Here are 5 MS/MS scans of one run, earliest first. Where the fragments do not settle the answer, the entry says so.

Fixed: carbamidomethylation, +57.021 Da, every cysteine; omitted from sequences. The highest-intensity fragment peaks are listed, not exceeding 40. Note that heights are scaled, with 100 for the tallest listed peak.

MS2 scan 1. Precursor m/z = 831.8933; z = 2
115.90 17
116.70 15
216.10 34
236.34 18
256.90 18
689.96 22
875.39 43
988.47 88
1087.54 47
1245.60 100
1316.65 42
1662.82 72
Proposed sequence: SGAMAGTVLNDANN(+0.98)QAK
Chance of being right: 30%
Next best: SGAMAGTVLN(+0.98)DANNQAK (30%); SGAMAGTVLNDAN(+0.98)NQAK (25%); SGAMAGTVLNDANNQ(+0.98)AK (5%)
Fragment ions for the first candidate: 1245.60 = y12; 988.47 = y9; 1087.54 = y10; 875.39 = y8; 1316.65 = y13; 216.10 = b3

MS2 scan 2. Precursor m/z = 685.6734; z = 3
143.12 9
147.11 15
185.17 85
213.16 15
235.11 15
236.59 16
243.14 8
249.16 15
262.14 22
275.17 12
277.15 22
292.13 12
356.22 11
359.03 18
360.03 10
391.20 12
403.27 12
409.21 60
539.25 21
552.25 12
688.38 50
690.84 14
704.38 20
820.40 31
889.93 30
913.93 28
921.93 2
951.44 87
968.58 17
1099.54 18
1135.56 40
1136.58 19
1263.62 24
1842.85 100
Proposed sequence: VIN(+0.98)GFM(+15.99)IQGGGFEPGMKQK
Chance of being right: 90%
Chemical formula: C91H143N23O27S2
Residues the ladder does not order: V1-I2, N3-I7, G9-E13, P14-M16
Fragment ions: 1842.85 = y17; 185.17 = a2; 688.38 = y6; 1135.56 = y11; 889.93 = y17-CH4SO++; 1263.62 = y12; 213.16 = b2; 147.11 = y1; 403.27 = y3; 275.17 = y2; 921.93 = y17++

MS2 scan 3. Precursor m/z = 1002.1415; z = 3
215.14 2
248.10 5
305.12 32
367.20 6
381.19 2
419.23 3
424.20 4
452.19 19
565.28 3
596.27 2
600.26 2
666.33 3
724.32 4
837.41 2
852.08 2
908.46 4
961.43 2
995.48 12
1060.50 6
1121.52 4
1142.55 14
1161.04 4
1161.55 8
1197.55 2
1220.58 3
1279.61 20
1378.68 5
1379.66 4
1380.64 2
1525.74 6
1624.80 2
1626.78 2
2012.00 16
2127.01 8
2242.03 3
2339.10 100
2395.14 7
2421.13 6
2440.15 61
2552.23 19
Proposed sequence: (+43.01)-GFGFITPDDGSKDVFVHFSAIQNDGYK
Chance of being right: 90%
Chemical formula: C137H194N34O43
Residues the ladder does not order: G1-F2, G10-V14, N23-D24, G25-K27
Fragment ions: 2339.10 = y21; 2440.15 = y22; 305.12 = b3; 1279.61 = y11; 452.19 = b4; 2012.00 = y18; 1142.55 = y10; 995.48 = y9; 2127.01 = y19; 367.20 = y3; 1525.74 = y13; 1378.68 = y12; 248.10 = b2; 1161.04 = y21-H2O++; 908.46 = y8; 724.32 = y6; 424.20 = a4; 1121.52 = y20++; 565.28 = b5; 2242.03 = y20; 1220.58 = y22++; 666.33 = b6; 419.23 = internal GFIT; 837.41 = y7; 215.14 = internal IT; 600.26 = internal PDDGSK; 596.27 = y5

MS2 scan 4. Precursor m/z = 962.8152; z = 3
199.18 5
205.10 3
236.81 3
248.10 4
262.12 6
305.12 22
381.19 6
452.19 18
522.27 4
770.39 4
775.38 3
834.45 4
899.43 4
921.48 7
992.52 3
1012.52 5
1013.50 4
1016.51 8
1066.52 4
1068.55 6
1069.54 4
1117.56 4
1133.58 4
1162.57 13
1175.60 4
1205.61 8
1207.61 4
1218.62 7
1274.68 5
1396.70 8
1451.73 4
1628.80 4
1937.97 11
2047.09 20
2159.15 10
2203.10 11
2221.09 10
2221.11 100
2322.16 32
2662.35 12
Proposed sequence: (+43.01)-GFGFITPADGSKDVFVHFSAIQGNGFK
Chance of being right: 40%
Fragment ions: 2221.11 = y21; 2322.16 = y22; 305.12 = b3; 452.19 = b4; 2203.10 = y21-H2O; 1937.97 = y18; 1205.61 = y11; 921.48 = y9; 1068.55 = y10; 522.27 = y5; 1451.73 = y13; 248.10 = b2; 834.45 = y8; 205.10 = internal FG

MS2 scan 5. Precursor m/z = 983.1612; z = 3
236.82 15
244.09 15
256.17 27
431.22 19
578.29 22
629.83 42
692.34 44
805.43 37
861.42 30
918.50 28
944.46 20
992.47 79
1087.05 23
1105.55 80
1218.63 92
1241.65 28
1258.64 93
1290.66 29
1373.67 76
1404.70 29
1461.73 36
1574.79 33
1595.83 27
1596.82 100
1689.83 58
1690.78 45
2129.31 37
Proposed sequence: (+43.01)-LQQYREMLIADGIDPNELLNSMAAAK
Chance of being right: 25%
Fragment ions: 1258.64 = y12; 1218.63 = b9; 1105.55 = b8; 992.47 = b7; 1373.67 = y13; 1689.83 = b14; 692.34 = y7; 629.83 = y12++; 805.43 = y8; 1461.73 = b12; 1574.79 = b13; 861.42 = b6; 1404.70 = b11; 918.50 = y9; 578.29 = y6; 431.22 = b6++; 244.09 = internal NE

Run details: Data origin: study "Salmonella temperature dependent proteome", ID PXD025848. This sample is of Salmonella enterica subsp. enterica serovar Typhimurium str. 14028S origin. The study examines how Salmonella Typhimurium adapts its proteome to growth outside the host, combining nutrient-rich (LB) or minimal (PCN) medium with growth temperatures from 8 °C to 37 °C. Whole-cell lysates of wild-type cultures at late-log phase were analysed by label-free quantification, with three biological replicates per condition. Each lower temperature was compared with 37 °C in the same medium. The peptides come from proteins digested with trypsin. Instrument: Q Exactive.